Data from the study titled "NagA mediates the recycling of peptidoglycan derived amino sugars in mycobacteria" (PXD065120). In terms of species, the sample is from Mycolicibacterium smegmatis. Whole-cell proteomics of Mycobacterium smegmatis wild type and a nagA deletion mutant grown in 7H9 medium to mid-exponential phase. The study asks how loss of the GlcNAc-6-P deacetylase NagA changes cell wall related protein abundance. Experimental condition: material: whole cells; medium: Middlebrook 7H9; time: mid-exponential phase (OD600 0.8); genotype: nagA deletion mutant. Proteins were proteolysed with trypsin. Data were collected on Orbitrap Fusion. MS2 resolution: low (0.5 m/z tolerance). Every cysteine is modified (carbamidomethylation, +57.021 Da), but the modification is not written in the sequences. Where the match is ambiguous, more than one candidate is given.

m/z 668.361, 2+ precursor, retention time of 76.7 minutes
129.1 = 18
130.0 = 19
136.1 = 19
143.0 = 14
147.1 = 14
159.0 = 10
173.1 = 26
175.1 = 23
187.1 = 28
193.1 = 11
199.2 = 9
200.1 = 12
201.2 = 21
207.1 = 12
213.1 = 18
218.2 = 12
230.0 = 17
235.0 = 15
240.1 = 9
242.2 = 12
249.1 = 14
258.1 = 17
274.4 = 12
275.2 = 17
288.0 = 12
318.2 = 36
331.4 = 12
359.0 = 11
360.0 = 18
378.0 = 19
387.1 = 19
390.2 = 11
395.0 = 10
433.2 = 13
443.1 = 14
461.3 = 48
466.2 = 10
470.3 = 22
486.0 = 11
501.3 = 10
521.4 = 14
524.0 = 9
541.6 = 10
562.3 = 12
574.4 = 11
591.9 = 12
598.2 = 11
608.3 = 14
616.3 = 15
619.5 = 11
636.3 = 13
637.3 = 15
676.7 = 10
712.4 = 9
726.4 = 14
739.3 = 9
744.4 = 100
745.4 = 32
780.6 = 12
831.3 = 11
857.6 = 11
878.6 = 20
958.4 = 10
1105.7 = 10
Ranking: {"(+42.01)-TSFTIPGLSDKK": "99%"}
Modifications: acetylation on the N-terminus
Monoisotopic mass: 1334.7082 Da
Matched intensity: 33%
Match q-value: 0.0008
From protein: DNA protection during starvation protein (dps, A0R692)
Neutral mass: 1334.707 Da
Annotation: y1 at 147.1, y2 at 275.2, y3 at 390.2, y7 at 744.4, y8 at 857.6, y9 at 958.4, y10 at 1105.7, b3 at 378.0, y1-H2O at 129.1, y7-H2O at 726.4, b2-H2O at 213.1, b3-H2O at 360.0, b4-H2O at 461.3, b5-H2O at 574.4, y7 isotope at 745.4